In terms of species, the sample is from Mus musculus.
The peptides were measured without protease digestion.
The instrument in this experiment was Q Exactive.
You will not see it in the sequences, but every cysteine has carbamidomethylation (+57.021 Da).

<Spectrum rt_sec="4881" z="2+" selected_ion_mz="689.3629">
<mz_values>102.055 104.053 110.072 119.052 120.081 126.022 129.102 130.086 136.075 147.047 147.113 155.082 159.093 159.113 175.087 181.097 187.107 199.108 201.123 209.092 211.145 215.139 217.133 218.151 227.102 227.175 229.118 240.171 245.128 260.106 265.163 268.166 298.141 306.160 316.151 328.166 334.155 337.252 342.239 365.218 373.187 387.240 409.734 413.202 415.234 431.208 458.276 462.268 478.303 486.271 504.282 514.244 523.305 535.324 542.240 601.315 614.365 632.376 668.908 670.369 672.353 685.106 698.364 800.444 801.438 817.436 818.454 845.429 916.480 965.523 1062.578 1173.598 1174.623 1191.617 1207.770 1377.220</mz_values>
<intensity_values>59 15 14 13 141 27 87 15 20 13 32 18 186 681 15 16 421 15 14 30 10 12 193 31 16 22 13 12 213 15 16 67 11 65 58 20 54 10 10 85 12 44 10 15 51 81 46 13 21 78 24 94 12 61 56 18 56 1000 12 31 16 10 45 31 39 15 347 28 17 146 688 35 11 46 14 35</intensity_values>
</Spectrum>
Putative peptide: SVEPFWPGLFAK
Probability: 99%
Elemental formula: C69H96N14O16 | Theoretical neutral mass: 1376.7129 Da | Share of listed intensity explained: 86% | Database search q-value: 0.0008 | Protein match: Large ribosomal subunit protein P1 (Rplp1, P47955) | Taxon: Mus musculus | Neutral mass: 1376.711 Da | Stretches of unproven order: S1-V2
Marked peaks: 102.055 [E immonium]; 120.081 [F immonium]; 129.102 [y1-H2O+]; 130.086 [y1-NH3+]; 147.113 [y1+]; 155.082 [internal PG]; 159.093 [W immonium]; 159.113 [a2+]; 187.107 [b2+]; 199.108 [internal EP-CO]; 201.123 [y2-NH3+]; 209.092 [internal EP-H2O]; 217.133 [internal PF-CO]; 218.151 [y2+]; 227.102 [internal EP]; 229.118 [internal VE]; 245.128 [internal PF]; 268.166 [internal PGL]; 298.141 [b3-H2O+]; 306.160 [internal FW-CO]; 316.151 [b3+]; 334.155 [internal FW]; 365.218 [y3+]; 409.734 [y7++]; 413.202 [b4+]; 415.234 [internal PGLF]; 431.208 [internal PFW]; 478.303 [y4+]; 486.271 [internal PGLFA]; 535.324 [y5+]; 632.376 [y6+]; 698.364 [internal PFWPGL]; 801.438 [y7-NH3+]; 818.454 [y7+]; 965.523 [y8+]; 1062.578 [y9+]; 1173.598 [y10-H2O+]; 1191.617 [y10+]